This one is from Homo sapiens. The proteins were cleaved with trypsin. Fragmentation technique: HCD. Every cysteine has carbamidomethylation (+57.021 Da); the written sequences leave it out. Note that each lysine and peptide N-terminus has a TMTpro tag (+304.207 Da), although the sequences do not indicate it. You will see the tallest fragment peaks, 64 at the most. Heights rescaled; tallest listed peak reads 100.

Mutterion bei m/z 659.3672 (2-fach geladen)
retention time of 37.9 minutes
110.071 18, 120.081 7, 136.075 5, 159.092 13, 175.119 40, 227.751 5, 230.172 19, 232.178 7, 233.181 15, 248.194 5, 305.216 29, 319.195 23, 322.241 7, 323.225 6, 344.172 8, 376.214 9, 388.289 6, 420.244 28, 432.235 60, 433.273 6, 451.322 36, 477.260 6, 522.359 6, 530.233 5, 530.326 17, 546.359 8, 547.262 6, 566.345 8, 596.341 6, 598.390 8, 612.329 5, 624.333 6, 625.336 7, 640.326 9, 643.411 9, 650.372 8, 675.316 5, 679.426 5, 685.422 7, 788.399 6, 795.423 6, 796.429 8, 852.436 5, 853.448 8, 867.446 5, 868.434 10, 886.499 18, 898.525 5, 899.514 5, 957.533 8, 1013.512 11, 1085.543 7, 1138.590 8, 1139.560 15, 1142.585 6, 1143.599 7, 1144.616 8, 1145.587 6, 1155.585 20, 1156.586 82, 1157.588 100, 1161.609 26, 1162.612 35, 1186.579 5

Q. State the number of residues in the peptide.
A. 8 amino acid residues.

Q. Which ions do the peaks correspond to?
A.
175.119: y1 +R
432.235: y3 +AW
547.262: y4 +D
675.316: y5 +Q
788.399: y6 +L
530.326: b2 +PQ
643.411: b3 +L
886.499: b5 +QD
957.533: b6 +A
344.172: y2-NH3
530.233: y4-NH3
159.092: imm(W)
305.216: whole tag

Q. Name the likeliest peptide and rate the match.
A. PQLQDAWR (confident, 99%)

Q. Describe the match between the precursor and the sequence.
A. With a calculated m/z of 659.3654, the error comes to +2.8 ppm.